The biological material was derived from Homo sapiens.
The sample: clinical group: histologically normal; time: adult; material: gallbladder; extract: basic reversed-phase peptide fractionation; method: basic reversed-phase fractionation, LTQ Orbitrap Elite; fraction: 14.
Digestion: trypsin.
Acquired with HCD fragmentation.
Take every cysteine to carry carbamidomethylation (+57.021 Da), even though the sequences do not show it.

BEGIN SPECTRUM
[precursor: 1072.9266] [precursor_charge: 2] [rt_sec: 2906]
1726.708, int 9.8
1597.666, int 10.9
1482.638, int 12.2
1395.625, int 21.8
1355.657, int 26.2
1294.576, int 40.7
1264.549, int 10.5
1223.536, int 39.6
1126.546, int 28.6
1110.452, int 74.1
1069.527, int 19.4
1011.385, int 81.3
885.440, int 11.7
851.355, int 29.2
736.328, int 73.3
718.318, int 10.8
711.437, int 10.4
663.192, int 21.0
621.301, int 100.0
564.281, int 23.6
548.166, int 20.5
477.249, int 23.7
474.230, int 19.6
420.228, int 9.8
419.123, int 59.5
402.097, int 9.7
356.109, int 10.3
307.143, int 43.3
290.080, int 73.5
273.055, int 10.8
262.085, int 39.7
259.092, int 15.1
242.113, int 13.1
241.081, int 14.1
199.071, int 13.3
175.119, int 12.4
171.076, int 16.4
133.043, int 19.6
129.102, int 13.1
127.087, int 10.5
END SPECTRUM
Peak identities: 129.102 y1-H2O, 133.043 a1, 241.081 int(EE-H2O), 259.092 int(EE), 262.085 a2, 290.080 b2, 307.143 y2, 419.123 b3, 420.228 y3, 477.249 y4, 548.166 b4, 564.281 y5, 621.301 y6, 663.192 b5, 718.318 y7-H2O, 736.328 y7, 851.355 y8, 1011.385 y9, 1110.452 y10, 1223.536 y11, 1294.576 y12, 1395.625 y13
Sequence: CEEEDSTALVCDN(+0.98)GSGLCK (99%)
Chemical formula: C82H133N23O38S3
Theoretical neutral mass: 2143.8344 Da
Precursor error: +2.0 ppm
Intensity explained: 77%
Backbone bonds with an ion: 16 of 18
Source protein: Actin, aortic smooth muscle (ACTA2, P62736)
Protein's organism: Homo sapiens
Measured neutral mass: 2143.839 Da
Residues the ladder does not order: C1-E2, C18-K19